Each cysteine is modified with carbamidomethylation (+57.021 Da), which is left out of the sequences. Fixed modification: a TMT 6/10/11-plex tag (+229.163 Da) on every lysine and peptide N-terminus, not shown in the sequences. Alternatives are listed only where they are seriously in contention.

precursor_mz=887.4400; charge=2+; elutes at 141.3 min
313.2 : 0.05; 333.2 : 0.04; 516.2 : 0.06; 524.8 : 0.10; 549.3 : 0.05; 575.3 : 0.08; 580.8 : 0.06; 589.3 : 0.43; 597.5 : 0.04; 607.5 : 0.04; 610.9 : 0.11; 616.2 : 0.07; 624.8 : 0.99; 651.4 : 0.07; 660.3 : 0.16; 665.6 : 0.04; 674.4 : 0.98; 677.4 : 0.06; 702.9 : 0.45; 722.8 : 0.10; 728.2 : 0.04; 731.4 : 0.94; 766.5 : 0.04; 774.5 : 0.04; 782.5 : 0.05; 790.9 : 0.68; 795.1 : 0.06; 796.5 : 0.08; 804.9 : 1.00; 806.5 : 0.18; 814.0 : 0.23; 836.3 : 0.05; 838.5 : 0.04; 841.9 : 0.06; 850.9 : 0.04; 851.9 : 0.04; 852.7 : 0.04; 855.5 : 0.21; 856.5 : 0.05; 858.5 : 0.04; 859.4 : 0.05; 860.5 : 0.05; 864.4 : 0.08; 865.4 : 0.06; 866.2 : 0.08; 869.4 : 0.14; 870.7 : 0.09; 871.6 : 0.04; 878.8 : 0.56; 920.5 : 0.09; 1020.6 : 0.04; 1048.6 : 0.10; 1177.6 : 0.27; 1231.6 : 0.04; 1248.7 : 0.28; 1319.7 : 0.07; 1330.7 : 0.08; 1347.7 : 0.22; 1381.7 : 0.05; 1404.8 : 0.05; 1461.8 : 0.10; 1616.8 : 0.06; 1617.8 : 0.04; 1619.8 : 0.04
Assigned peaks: y2 (313.2), b6++ (524.8), b2 (549.3), b7++ (589.3), b8++ (624.8), b3-NH3 (660.3), b9++ (674.4), b3 (677.4), b10++ (702.9), b11++ (731.4), b12++ (804.9), b4 (806.5), p-H2O++ (878.8), b5 (920.5), a6 (1020.6), b6 (1048.6), b7 (1177.6), b8-NH3 (1231.6), b8 (1248.7), a9 (1319.7), b9-NH3 (1330.7), b9 (1347.7), y12 (1381.7), b10 (1404.8), b11 (1461.8)
ID: YRQENQEAVGGFF - secure, 99%
Mods: only the fixed ones
Chemical formula: C77[13C]4H117N20[15N]O24
Calculated monoisotopic mass: 1772.8685 Da
Mass error: -1.7 ppm
Intensity explained: 70%
Cleavages seen: 12 of 12
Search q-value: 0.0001
Precursor neutral mass: 1772.865 Da
Order not fixed by the main ion series: none

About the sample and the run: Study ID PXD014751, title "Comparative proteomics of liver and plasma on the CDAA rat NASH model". Species of origin: Rattus norvegicus. Sample conditions: strain: Han Wistar (RjHan:WI); time: 12 weeks on diet; diet: CDAA and CSAA animals mixed in one TMT plex. The proteins had been digested by trypsin. The measurements used Orbitrap Fusion Lumos as the mass spectrometer and CID for fragmentation. Fragment m/z values are accurate only to about 0.5.